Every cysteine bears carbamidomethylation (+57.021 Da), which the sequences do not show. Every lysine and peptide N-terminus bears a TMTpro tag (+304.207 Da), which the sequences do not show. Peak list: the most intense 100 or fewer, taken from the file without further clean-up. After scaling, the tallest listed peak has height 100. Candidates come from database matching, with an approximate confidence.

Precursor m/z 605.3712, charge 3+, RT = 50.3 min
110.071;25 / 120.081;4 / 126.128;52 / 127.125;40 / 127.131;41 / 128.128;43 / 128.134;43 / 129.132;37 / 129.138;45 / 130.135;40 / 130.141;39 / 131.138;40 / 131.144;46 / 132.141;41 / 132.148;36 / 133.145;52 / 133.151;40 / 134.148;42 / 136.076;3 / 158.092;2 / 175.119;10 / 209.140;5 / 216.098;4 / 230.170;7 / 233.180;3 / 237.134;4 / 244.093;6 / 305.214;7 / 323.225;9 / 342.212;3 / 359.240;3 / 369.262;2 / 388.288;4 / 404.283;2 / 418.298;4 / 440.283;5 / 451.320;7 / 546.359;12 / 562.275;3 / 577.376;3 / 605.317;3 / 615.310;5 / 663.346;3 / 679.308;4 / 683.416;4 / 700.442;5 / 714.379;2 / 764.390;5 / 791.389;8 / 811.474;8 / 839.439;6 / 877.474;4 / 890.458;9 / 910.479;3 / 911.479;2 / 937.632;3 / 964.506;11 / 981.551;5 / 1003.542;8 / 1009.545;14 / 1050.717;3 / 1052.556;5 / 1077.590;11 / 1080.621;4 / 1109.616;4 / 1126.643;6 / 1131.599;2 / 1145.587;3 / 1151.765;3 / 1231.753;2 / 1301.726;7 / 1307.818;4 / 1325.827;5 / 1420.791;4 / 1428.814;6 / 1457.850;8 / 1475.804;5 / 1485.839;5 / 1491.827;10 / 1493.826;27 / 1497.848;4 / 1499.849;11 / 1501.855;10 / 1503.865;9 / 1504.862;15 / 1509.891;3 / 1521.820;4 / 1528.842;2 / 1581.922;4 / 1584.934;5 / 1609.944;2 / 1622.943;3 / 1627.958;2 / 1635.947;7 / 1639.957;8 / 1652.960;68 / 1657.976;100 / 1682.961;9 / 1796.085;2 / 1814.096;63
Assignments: 175.12 is y1; 663.35 is y6; 764.39 is y7; 877.47 is y8; 964.51 is y9; 1077.59 is y10; 369.26 is b1^2; 937.63 is b3; 1050.72 is b4; 1151.77 is b5; 1325.83 is b7; 158.09 is y1-NH3; 1307.82 is b7-H2O; 1814.10 is parent; 305.21 is intact tag; 126.13 is reporter; 127.13 is reporter; 127.13 is reporter; 128.13 is reporter; 128.13 is reporter; 129.13 is reporter; 129.14 is reporter; 130.14 is reporter; 130.14 is reporter; 131.14 is reporter; 131.14 is reporter; 132.14 is reporter; 132.15 is reporter; 133.15 is reporter; 133.15 is reporter; 134.15 is reporter
Interpretation: KLSLTSSLNSR, 90%
PTMs: only the fixed ones
Theoretical neutral mass: 1813.0918 Da
Bonds covered: 7 of 10
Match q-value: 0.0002
Neutral mass: 1813.092 Da
Residues the ladder does not order: L8-S10
Looks chimeric with: LQHQLVSTEDALR, charge 3, m/z 605.34; its peaks: 359.24 is y3; 546.36 is b2; 683.42 is b3; 791.39 is y7; 811.47 is b4; 890.46 is y8; 1003.54 is y9; 1131.60 is y10

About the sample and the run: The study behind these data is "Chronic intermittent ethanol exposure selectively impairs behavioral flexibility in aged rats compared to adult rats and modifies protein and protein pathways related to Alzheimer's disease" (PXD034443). organism=Rattus norvegicus. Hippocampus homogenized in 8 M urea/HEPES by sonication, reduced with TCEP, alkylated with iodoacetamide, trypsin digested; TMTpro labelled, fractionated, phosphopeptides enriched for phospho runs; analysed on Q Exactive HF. Recorded for this sample: material: hippocampus; time: young adult (8 weeks old at start); tmt mix: ethanol gavage and water gavage rats; fraction: 23. The digestion used trypsin. Mass spectrometer used: Q Exactive HF.